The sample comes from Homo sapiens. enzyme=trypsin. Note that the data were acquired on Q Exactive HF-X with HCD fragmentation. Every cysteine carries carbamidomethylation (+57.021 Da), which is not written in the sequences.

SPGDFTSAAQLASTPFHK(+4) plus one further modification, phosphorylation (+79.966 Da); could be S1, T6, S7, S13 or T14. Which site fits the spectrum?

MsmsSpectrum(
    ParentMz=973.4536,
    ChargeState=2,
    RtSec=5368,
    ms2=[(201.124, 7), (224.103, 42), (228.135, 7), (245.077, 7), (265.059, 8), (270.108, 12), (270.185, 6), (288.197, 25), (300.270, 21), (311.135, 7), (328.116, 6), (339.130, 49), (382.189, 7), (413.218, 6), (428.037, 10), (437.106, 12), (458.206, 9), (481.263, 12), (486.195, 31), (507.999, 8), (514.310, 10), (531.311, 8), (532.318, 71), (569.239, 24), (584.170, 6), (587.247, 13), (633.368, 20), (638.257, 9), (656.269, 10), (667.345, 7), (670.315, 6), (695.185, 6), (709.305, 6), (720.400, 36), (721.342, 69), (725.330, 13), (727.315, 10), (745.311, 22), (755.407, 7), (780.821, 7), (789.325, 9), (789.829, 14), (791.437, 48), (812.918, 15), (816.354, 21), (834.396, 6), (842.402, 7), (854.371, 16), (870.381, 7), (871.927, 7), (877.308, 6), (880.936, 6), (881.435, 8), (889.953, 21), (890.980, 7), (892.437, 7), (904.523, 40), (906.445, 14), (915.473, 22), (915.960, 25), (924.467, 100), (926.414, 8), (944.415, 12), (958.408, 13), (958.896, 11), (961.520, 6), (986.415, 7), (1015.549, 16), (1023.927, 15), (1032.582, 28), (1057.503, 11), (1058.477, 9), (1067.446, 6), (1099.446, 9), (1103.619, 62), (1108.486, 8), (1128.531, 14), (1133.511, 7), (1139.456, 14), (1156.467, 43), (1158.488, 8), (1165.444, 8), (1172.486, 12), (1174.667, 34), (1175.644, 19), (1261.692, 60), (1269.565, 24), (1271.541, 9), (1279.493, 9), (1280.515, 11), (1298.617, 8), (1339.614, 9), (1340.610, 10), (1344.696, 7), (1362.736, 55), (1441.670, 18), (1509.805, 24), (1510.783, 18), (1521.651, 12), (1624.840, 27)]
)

Assigned site S1: S(ph)PGDFTSAAQLASTPFHK(+4). Evidence: y13 at 1362.736, y14 at 1509.805 and y15 at 1624.840. Fits S1. Does not fit T6. y12 at 1261.692, y13 at 1362.736 and y15 at 1624.840: consistent with S1, not with S7. The evidence from y10 at 1103.619, y12 at 1261.692 and y13 at 1362.736 fits S1 and not S13.

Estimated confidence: 99%
Marked peaks:
288.197	y2
532.318	y4
633.368	y5
720.400	y6
791.437	y7
904.523	y8
1032.582	y9
1103.619	y10
1174.667	y11
1261.692	y12
1362.736	y13
1509.805	y14
755.407	y14++
1624.840	y15
812.918	y15++
889.953	y17++
265.059	b2
437.106	b4
584.170	b5
270.185	y2-H2O
514.310	y4-H2O
1015.549	y9-NH3
881.435	y17-NH3++
224.103	b3-H3PO4
339.130	b4-H3PO4
486.195	b5-H3PO4
587.247	b6-H3PO4
745.311	b8-H3PO4
816.354	b9-H3PO4
944.415	b10-H3PO4
1057.503	b11-H3PO4
1128.531	b12-H3PO4
924.467	prec-H3PO4++
270.108	PGD internal
382.189	PFH internal